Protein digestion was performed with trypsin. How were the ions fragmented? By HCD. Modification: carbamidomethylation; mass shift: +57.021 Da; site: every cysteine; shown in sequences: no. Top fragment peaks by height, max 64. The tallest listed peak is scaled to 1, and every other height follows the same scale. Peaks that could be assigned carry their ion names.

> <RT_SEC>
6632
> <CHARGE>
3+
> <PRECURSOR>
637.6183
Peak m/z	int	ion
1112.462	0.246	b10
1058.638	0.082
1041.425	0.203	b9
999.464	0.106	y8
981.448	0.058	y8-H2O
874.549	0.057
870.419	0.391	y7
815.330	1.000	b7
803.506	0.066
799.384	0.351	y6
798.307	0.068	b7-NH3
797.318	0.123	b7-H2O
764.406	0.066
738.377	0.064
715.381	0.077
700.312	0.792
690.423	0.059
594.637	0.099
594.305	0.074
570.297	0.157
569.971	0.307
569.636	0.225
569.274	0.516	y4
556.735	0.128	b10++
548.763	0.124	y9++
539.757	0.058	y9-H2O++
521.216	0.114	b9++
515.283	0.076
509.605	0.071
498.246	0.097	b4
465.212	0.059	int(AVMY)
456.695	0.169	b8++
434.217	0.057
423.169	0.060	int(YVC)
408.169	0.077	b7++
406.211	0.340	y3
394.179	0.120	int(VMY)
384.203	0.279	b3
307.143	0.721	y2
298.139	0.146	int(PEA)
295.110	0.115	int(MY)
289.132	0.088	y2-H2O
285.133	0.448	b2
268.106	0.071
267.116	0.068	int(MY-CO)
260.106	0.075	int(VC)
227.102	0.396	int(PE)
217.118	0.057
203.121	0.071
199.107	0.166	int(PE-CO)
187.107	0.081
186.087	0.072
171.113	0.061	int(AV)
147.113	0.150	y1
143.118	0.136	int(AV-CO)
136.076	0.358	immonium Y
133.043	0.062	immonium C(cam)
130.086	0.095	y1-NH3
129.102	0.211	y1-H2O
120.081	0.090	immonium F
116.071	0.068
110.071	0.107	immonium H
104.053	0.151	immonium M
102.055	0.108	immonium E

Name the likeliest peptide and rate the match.
#1 FHVNSDDPEAVMYVCK	very strong, 99%

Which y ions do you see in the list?
y1, y2, y3, y4, y6, y7, y8 and y9.

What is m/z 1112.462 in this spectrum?
Ion: b10. m/z: 1112.462. Corresponds to the first 10 residues (FHVNSDDPEA), charge 1+.